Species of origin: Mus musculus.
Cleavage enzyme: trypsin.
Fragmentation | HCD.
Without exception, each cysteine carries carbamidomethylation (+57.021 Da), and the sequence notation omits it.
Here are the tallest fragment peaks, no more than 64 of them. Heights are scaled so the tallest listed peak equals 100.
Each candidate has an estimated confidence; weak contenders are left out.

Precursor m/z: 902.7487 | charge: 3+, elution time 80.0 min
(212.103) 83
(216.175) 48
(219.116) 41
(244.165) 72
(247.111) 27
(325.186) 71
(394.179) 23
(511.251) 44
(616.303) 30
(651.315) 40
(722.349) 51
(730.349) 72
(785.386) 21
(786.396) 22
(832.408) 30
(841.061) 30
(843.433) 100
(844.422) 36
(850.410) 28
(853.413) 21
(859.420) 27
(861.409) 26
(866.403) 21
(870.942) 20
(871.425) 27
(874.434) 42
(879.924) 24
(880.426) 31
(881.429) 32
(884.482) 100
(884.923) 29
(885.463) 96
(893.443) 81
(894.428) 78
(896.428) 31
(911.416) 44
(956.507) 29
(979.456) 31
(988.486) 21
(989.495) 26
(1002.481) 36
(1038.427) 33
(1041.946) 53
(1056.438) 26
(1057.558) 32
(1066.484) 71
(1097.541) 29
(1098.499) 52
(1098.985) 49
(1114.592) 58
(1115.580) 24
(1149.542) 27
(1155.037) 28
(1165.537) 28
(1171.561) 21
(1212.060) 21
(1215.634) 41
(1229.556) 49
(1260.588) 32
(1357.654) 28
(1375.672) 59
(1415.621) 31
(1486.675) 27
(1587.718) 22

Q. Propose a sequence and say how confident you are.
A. DAPNLICTPHTAWYSEQASLEM(+15.99)R (very strong)

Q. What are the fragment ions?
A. 651.32 = y5; 722.35 = y6; 850.41 = y7; 979.46 = y8; 1066.48 = y9; 1229.56 = y10; 1415.62 = y11; 1486.68 = y12; 1587.72 = y13; 911.42 = y15^2+; 1041.95 = y17^2+; 1098.50 = y18^2+; 1155.04 = y19^2+; 1212.06 = y20^2+; 1260.59 = y21^2+; 511.25 = b5; 832.41 = y7-18; 1002.48 = y9-64; 730.35 = b13-18^2+; 325.19 = internal-PNL

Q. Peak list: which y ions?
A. y5, y6, y7, y8, y9, y10, y11, y12, y13, y15, y17, y18, y19, y20 and y21.

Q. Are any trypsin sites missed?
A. Missed sites: 0.

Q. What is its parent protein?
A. C-terminal-binding protein 2 (Ctbp2, P56546), residues 312 to 334.